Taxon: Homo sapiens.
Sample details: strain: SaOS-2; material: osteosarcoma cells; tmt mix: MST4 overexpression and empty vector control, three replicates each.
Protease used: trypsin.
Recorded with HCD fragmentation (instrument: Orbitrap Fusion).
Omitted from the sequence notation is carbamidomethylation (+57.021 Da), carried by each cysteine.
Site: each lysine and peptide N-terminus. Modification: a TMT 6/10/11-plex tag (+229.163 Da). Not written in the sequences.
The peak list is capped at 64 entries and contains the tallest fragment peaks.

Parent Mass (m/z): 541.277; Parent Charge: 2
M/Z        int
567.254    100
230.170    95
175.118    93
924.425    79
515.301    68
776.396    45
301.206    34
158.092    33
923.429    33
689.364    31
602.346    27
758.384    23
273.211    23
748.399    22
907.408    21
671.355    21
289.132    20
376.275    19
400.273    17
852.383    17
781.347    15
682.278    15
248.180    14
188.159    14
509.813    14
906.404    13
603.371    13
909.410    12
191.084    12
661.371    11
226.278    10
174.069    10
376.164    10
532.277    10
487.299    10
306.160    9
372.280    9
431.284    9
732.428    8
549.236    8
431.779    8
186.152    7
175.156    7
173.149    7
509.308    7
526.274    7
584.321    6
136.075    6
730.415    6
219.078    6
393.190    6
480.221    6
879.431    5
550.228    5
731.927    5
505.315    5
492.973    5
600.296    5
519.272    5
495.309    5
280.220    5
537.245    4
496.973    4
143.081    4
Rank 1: AVDSSSMR
Match probability: 99%
Elemental formula: C40[13C]4H77N12[15N]O16S; Backbone bonds with an ion: 7 of 7; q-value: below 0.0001; From protein: Transcription elongation regulator 1 (TCERG1, O14776); Neutral mass: 1080.539 Da
Identified fragments:
y5 567.254
cleaved tag 230.170
y1 175.118
b3 515.301
b6 776.396
b1 301.206
y1-17 158.092
b5 689.364
b6-18 758.384
a1 273.211
a6 748.399
b5-18 671.355
y2-17 289.132
b2 400.273
y7 781.347
y6 682.278
int SM-28 191.084
a5 661.371
y3-17 376.164
parent-18^2 532.277
y2 306.160
a2 372.280
b4-18 584.321
int SM 219.078
y3 393.190
y4 480.221
y5-17 550.228